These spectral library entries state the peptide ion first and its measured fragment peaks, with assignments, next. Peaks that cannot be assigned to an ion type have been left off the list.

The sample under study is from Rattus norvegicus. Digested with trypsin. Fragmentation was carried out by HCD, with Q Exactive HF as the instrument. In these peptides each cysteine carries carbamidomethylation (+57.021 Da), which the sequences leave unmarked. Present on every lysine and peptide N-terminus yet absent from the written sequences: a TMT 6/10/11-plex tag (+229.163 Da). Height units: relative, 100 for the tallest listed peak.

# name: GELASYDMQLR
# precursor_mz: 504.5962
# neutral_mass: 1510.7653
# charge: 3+
101.07 <7%> = immonium Q
102.06 <10%> = immonium E
104.05 <11%> = immonium M
136.08 <100%> = immonium Y
158.09 <7%> = y1-NH3+
175.12 <34%> = y1+
223.11 <26%> = internal SY-CO
230.17 <35%> = cleaved tag
251.10 <7%> = internal SY
279.10 <8%> = internal YD
288.20 <15%> = y2+
388.24 <6%> = a2+
501.33 <15%> = a3+
529.32 <70%> = b3+
547.30 <46%> = y4+
572.36 <9%> = a4+
600.36 <50%> = b4+
662.33 <63%> = y5+
669.38 <27%> = b5-H2O+
687.39 <29%> = b5+
825.39 <17%> = y6+
912.42 <18%> = y7+
$$$$
Match confidence: almost certain, 99%

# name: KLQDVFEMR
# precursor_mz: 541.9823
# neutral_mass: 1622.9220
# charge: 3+
102.06 <10%> = immonium E
104.05 <9%> = immonium M
112.09 <7%> = immonium R-NH3
120.08 <42%> = immonium F
158.09 <16%> = y1-NH3+
175.12 <53%> = y1+
230.17 <40%> = cleaved tag
289.13 <8%> = y2-NH3+
294.22 <11%> = b1++
306.16 <100%> = y2+
350.76 <10%> = b2++
414.79 <9%> = b3++
472.30 <73%> = b4++
521.84 <32%> = b5++
595.37 <38%> = b6++
659.89 <66%> = b7++
681.34 <28%> = y5+
1037.51 <10%> = y8+
$$$$
Match confidence: almost certain, 99%

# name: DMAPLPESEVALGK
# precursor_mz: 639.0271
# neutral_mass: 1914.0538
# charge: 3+
199.11 <8%> = internal PE-CO
227.10 <25%> = internal PE
230.17 <41%> = cleaved tag
296.12 <31%> = internal PES-H2O
314.13 <11%> = internal PES
376.28 <48%> = y1+
433.30 <85%> = y2+
443.18 <12%> = internal PESE
546.38 <40%> = y3+
547.28 <21%> = b3+
617.42 <35%> = y4+
729.42 <9%> = a5+
757.41 <100%> = b5+
983.52 <10%> = b7+
1199.60 <8%> = b9+
$$$$
Match confidence: almost certain, 99%